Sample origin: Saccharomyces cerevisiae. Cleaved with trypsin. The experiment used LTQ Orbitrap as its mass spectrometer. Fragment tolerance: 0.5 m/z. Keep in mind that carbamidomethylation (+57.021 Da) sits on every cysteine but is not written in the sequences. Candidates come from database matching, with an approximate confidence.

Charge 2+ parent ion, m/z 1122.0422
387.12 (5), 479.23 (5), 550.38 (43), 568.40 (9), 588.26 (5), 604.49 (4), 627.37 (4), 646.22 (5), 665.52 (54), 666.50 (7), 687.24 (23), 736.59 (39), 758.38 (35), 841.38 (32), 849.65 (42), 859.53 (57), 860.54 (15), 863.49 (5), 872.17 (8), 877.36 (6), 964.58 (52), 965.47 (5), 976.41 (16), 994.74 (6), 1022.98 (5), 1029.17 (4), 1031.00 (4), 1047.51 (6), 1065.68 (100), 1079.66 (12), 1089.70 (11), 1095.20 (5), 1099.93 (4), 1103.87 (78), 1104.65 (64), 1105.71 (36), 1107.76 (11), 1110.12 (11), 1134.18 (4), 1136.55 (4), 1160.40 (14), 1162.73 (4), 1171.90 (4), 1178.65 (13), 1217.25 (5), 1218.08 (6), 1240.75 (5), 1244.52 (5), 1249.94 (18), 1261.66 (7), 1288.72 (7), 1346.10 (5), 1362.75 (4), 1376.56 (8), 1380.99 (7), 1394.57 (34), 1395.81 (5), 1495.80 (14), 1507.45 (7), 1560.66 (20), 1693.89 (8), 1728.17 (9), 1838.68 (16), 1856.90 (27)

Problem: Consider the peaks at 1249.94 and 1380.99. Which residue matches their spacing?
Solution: Peak-to-peak difference 131.05; matches methionine (M), residue mass 131.04.

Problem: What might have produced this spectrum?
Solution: MEAALTMDMLATDLADYLVR
Estimated probability: 99%
Alternatives: none in contention

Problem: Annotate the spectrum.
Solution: 550.38 [y(4)]; 665.52 [y(5)]; 666.50 [y(5) iso1]; 736.59 [y(6)]; 849.65 [y(7)]; 863.49 [b(8)]; 964.58 [y(8)]; 965.47 [y(8) iso1]; 976.41 [b(9)-H2O]; 994.74 [b(9)]; 1065.68 [y(9)]; 1079.66 [a(10)]; 1089.70 [b(10)-H2O]; 1107.76 [b(10)]; 1136.55 [y(10)]; 1178.65 [b(11)]; 1249.94 [y(11)]; 1261.66 [b(12)-H2O]; 1362.75 [y(12)-H2O]; 1376.56 [b(13)-H2O]; 1380.99 [y(12)]; 1394.57 [b(13)]; 1495.80 [y(13)]; 1560.66 [b(15)-H2O]; 1693.89 [b(16)]; 1728.17 [y(15)]; 1856.90 [b(17)]

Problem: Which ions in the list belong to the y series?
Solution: y4, y5, y6, y7, y8, y9, y10, y11, y12, y13 and y15.

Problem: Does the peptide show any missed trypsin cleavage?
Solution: Missed cleavages: none.

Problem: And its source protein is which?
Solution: Argininosuccinate lyase (ARG4, P04076), residues 362 to 381.